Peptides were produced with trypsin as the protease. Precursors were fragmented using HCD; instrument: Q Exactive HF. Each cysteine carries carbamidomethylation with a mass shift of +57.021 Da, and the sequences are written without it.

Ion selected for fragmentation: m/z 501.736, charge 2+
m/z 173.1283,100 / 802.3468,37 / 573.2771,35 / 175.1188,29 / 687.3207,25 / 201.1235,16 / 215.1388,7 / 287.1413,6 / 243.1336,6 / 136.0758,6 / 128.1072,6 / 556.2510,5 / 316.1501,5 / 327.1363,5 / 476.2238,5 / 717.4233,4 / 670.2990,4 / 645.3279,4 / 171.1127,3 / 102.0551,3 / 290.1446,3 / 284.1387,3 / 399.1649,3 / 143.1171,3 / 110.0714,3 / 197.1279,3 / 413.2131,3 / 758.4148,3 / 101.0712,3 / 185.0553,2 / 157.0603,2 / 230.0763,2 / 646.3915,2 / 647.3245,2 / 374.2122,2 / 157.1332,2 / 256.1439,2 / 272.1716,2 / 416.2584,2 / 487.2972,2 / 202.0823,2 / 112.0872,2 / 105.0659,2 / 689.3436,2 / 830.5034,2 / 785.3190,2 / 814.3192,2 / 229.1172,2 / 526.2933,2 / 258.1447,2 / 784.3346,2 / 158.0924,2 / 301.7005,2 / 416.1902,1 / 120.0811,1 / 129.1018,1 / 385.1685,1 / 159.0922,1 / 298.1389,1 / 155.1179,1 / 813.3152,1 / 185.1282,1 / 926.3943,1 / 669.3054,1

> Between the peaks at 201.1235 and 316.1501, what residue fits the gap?
The gap comes to 115.0266. The residue that fits is aspartate (D), residue mass 115.0269.

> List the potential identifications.
SIDNPWDR
Match confidence: firm

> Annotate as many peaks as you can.
112.09 -> immonium R-NH3 | 158.09 -> y1-NH3 | 159.09 -> immonium W | 173.13 -> a2 | 175.12 -> y1 | 201.12 -> b2 | 202.08 -> internal-DN-CO | 229.12 -> internal-ID | 230.08 -> internal-DN | 256.14 -> internal-PW-CO | 284.14 -> internal-PW | 287.14 -> y4++ | 290.14 -> y2 | 298.14 -> b3-H2O | 316.15 -> b3 | 399.16 -> internal-PWD | 476.22 -> y3 | 556.25 -> y4-NH3 | 573.28 -> y4 | 669.31 -> y5-H2O | 670.30 -> y5-NH3 | 687.32 -> y5 | 784.33 -> y6-H2O | 785.32 -> y6-NH3 | 802.35 -> y6